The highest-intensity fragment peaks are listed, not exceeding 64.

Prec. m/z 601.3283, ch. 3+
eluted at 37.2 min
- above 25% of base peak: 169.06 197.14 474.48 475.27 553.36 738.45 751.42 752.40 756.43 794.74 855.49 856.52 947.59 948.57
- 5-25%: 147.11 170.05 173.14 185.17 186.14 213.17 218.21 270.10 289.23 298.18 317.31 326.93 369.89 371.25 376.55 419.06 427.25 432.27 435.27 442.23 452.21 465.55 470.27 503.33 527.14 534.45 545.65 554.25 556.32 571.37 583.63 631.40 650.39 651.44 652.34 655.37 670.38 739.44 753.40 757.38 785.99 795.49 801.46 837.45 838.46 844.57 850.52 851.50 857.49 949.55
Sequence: GKPGDTVTVPVTFADVAK
Confidence: 0.99
Elemental formula: C81H132N20O26; Mass error: +0.5 ppm; Intensity explained: 56%; Taxon: Ruminiclostridium cellulolyticum; Specificity: one end was not made by the enzyme
Peaks accounted for: y1 = 147.11, b2 = 186.14, y2 = 218.21, y3 = 317.31, a5 = 427.25, y4 = 432.27, y9(2+) = 474.48, y5 = 503.33, b6 = 556.32, y6 = 650.39, y6 isotope = 651.44, b7 = 655.37, b8-H2O = 738.45, y7 = 751.42, y7 isotope = 752.40, b8 = 756.43, b8 isotope = 757.38, b9-H2O = 837.45, b9-H2O isotope = 838.46, y8 = 850.52, y8 isotope = 851.50, b9 = 855.49, b9 isotope = 856.52, y9 = 947.59, y9 isotope = 948.57

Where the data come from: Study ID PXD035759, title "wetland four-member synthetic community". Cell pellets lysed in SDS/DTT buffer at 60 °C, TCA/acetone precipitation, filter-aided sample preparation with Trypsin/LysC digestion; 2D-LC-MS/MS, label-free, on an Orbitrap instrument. Sample conditions: organism: Ruminiclostridium cellulolyticum + Desulfovibrio vulgaris + Methanospirillum hungatei + Methanosaeta concilii; strain: H10 + Hildenborough + JF-1 + GP6; material: cells (quad-culture cell pellet); medium: modified VM medium with 10 g/L cellulose. Digestion protease: trypsin. The spectra come from LTQ Orbitrap Elite, and fragmentation was by HCD. Fragment tolerance: 0.5 m/z.